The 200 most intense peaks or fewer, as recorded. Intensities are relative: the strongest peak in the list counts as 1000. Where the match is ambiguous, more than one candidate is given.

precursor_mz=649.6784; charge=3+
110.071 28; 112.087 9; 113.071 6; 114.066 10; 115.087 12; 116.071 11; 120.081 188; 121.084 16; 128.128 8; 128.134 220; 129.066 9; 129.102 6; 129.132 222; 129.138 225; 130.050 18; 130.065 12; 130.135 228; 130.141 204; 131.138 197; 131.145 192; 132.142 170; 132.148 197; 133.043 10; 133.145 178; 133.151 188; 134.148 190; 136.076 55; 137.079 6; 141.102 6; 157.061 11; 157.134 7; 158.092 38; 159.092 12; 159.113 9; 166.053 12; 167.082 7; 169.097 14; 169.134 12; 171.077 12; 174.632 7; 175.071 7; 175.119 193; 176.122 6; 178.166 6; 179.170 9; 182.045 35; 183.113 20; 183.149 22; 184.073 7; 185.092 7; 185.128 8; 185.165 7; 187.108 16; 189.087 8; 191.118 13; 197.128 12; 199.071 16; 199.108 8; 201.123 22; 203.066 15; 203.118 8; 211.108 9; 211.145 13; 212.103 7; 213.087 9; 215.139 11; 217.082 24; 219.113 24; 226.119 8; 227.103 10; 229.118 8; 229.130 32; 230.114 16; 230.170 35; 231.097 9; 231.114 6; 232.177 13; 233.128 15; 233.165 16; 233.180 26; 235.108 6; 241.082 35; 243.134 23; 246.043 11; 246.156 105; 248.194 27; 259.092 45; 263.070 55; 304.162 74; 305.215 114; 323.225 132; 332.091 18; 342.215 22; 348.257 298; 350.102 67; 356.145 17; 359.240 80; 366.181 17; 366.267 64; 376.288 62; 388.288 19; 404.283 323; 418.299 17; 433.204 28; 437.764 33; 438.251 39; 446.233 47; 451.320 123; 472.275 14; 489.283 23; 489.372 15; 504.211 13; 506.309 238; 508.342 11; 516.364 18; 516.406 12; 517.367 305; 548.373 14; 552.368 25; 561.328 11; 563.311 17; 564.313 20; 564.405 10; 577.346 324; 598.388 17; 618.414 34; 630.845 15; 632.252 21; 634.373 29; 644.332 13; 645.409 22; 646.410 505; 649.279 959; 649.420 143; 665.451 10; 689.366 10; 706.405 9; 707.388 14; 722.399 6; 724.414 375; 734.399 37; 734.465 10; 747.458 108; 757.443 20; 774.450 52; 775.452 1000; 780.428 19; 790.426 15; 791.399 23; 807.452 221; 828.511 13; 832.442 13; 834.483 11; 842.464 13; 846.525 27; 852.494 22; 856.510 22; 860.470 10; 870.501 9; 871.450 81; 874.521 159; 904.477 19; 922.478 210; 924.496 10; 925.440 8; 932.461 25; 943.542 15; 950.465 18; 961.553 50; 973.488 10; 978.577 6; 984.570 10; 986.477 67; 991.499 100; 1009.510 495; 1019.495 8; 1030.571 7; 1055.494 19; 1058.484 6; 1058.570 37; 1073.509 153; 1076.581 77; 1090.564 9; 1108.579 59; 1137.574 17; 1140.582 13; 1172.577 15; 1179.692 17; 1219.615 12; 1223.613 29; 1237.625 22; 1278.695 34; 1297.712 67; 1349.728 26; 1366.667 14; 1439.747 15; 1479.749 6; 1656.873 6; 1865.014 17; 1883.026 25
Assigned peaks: 175.119 y1 +R, 246.156 y2 +A, 359.240 y3 +I, 506.309 y4 +F, 577.346 y5 +A, 724.414 y6 +F, 871.450 y7 +M[Oxidation], 986.477 y8 +D, 1073.509 y9 +S, 1172.577 y10 +V, 404.283 b1 +[TMTpro]-V, 517.367 b2 +I, 646.410 b3 +E, 775.452 b4 +E, 874.521 b5 +V, 961.553 b6 +S, 1076.581 b7 +D, 1223.613 b8 +M[Oxidation], 158.092 y1-NH3, 229.130 y2-NH3, 342.215 y3-NH3, 489.283 y4-NH3, 707.388 y6-NH3, 807.452 y7-CH4SO, 922.478 y8-CH4SO, 1009.510 y9-CH4SO, 1055.494 y9-H2O, 1108.579 y10-CH4SO, 1237.625 y11-CH4SO, 1366.667 y12-CH4SO, 1479.749 y13-CH4SO, 757.443 b4-H2O, 856.510 b5-H2O, 943.542 b6-H2O, 1058.570 b7-H2O, 376.288 a1, 489.372 a2, 618.414 a3, 747.458 a4, 846.525 a5, 157.134 int. IA-CO, 159.113 int. VS-CO, 169.097 int. VS-H2O, 175.071 int. SD-CO, 185.128 int. IA, 187.108 int. VS, 191.118 int. FA-CO, 201.123 int. EV-CO, 203.066 int. SD, 211.108 int. EV-H2O, 215.139 int. IE-CO, 219.113 int. FA, 229.118 int. EV, 231.097 int. EE-CO, 241.082 int. EE-H2O, 243.134 int. IE, 259.092 int. EE, 263.070 int. DM[Oxidation], 332.091 int. SDM[Oxidation]-H2O, 350.102 int. SDM[Oxidation], 366.181 int. FAF, 112.087 Imm-R-NH3, 120.081 Imm-F, 305.215 whole tag, 128.128 reporter ion, 128.134 reporter ion, 129.132 reporter ion, 129.138 reporter ion, 130.135 reporter ion, 130.141 reporter ion, 131.138 reporter ion, 131.145 reporter ion, 132.142 reporter ion, 132.148 reporter ion, 133.145 reporter ion, 133.151 reporter ion, 134.148 reporter ion, 121.084 Imm-F isotope, 176.122 y1 isotope
Peptide call: [TMTpro]-VIEEVSDM[Oxidation]FAFIAR
Assignment confidence: very high, 99%
Mods: a TMTpro tag on the N-terminus and oxidation on M8; Theoretical neutral mass: 1946.0144 Da; Mass error: -0.5 ppm; Matched intensity: 70%; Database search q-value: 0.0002; Protein's organism: Rattus norvegicus; Precursor neutral mass: 1946.013 Da; Order taken from the database: none

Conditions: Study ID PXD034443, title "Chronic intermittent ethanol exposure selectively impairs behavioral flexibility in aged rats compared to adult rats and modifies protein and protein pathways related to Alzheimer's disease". Source organism: Rattus norvegicus. The sample: material: hippocampus; time: aged (70 weeks old at start); tmt mix: ethanol gavage and water gavage rats; fraction: 1. Enzyme: trypsin. Analysis was carried out on Q Exactive HF.